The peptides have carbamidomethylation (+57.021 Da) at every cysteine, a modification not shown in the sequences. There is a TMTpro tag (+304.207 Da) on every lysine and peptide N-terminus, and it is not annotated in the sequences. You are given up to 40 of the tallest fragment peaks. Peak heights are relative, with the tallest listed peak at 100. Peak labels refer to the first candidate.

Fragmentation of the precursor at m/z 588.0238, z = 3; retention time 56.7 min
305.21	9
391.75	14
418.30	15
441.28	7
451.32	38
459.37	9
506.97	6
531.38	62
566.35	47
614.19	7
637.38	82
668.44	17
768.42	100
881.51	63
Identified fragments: 305.21 -> intact tag | 391.75 -> b4²⁺ | 418.30 -> b1 | 441.28 -> b5²⁺ | 451.32 -> y1 | 531.38 -> b2 | 566.35 -> y2 | 637.38 -> y3 | 668.44 -> b3 | 768.42 -> y4 | 881.51 -> y5
Candidates, best first:
* LLHNVLMADK: very strong
Backbone bonds with an ion: 9 of 9
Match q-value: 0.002

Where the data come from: This sample is of Homo sapiens origin. The sample: run type: fraction series; extract: whole proteome (no phospho-enrichment); tmt channels: vehicle (DMSO) or ALK inhibitor (AL1), monoculture or coculture with fibroblasts, 4 replicates each; fraction: 04. The enzyme used for digestion was trypsin. The instrument was Q Exactive.